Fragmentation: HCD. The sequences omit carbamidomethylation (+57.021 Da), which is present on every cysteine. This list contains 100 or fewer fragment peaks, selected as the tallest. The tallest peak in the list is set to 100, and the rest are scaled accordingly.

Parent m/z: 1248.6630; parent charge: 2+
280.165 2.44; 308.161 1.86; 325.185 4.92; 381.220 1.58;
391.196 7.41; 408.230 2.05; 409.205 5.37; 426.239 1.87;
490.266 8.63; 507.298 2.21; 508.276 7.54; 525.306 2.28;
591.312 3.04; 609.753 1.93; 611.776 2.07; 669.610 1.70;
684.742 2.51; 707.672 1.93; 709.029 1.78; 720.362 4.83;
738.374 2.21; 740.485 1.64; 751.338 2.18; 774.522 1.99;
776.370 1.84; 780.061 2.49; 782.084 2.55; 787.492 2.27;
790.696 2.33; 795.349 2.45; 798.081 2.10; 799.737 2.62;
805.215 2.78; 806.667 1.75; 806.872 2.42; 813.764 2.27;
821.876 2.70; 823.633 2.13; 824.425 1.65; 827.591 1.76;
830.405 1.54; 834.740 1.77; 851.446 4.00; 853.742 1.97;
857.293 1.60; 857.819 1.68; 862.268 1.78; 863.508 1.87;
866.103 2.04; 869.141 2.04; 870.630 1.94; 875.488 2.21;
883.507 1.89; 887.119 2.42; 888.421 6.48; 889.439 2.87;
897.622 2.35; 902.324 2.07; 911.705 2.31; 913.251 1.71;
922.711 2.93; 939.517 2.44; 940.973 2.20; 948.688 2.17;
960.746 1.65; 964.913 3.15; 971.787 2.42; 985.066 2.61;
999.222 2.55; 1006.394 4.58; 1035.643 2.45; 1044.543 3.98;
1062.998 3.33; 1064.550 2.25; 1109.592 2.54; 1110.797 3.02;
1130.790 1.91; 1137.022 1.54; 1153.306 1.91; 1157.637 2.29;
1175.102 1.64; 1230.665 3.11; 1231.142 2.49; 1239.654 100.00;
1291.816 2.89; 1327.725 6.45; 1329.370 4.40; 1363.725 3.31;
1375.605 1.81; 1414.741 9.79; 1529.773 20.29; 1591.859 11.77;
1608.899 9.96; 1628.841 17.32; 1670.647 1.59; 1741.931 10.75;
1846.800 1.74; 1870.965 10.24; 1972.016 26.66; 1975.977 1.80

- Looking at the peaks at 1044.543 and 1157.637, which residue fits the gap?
  The gap amounts to 113.094; the matching residue is leucine or isoleucine (L/I) at residue mass 113.084.

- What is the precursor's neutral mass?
  2495.311 Da; that is (m/z − 1.00728) times 2.

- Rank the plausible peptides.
  QPVTVTELVDSGILRPSTVNELE
Assignment confidence: 99%
Other contenders: none in contention

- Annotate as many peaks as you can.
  [(1239.654, "precursor-H2O++"), (1972.016, "y18"), (1529.773, "y14"), (1628.841, "y15"), (1591.859, "b15-NH3"), (1741.931, "y16"), (1870.965, "y17"), (1608.899, "b15"), (1414.741, "y13"), (508.276, "b5-NH3"), (888.421, "y8"), (1327.725, "y12"), (409.205, "b4-NH3"), (325.185, "b3"), (851.446, "b8-NH3"), (1044.543, "y9"), (1109.592, "b21-H2O++"), (1157.637, "y10"), (525.306, "b5"), (1064.550, "b10-H2O"), (507.298, "b5-H2O"), (738.374, "b7-NH3"), (408.230, "b4-H2O"), (426.239, "b4"), (308.161, "b3-NH3")]

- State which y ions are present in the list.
  y8, y9, y10, y12, y13, y14, y15, y16, y17 and y18.

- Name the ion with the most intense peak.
  m/z 1239.654, ion precursor-H2O++, the whole peptide after loss of water.

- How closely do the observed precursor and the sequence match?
  theoretical_mz=1248.6632; error=-0.2 ppm.